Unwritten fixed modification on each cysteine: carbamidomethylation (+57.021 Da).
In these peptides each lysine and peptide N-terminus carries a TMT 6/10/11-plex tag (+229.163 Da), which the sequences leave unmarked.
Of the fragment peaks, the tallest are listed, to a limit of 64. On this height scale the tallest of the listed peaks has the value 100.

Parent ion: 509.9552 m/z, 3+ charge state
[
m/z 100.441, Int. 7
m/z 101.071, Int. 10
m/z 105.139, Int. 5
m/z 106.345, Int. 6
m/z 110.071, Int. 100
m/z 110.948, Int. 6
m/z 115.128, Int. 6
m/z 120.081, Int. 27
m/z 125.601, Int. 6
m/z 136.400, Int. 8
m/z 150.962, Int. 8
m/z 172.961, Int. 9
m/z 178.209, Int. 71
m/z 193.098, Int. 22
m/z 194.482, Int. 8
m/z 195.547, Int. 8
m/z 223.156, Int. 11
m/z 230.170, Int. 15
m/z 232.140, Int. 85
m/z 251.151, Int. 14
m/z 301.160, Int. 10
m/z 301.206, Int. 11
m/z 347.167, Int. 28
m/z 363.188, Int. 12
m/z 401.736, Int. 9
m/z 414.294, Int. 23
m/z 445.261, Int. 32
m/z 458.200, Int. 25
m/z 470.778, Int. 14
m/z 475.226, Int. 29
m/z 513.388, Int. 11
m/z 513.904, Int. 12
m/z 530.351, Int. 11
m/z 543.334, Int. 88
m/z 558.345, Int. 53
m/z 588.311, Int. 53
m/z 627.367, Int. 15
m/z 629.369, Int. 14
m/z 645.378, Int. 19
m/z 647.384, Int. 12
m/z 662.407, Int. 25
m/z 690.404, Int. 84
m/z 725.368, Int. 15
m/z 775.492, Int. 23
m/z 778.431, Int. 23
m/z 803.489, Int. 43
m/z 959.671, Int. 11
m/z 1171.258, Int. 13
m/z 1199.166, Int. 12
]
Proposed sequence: ALEFLHLQDGR
Estimated probability: 99%
PTMs: only the fixed ones
Precursor error: +1.9 ppm
Intensity explained: 63%
Cleavages seen: 9 of 10
Organism: Felis catus
Observed mass: 1526.844 Da
Assignments: 110.071 is immonium H, 543.334 is b3, 232.140 is y2, 690.404 is b4, 588.311 is y5, 803.489 is b5, 475.226 is y4, 347.167 is y3, 120.081 is immonium F, 662.407 is a4, 458.200 is y4-NH3, 775.492 is a5, 414.294 is b2, 725.368 is y6, 230.170 is intact tag, 251.151 is internal LH, 470.778 is b6^2, 363.188 is y6^2, 301.206 is b1, 223.156 is internal LH-CO, 101.071 is immonium Q

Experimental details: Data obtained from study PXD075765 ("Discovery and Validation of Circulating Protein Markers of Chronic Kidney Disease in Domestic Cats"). Organism of origin: Felis catus. The proteins underwent trypsin digestion. Acquisition instrument: Orbitrap Fusion Lumos.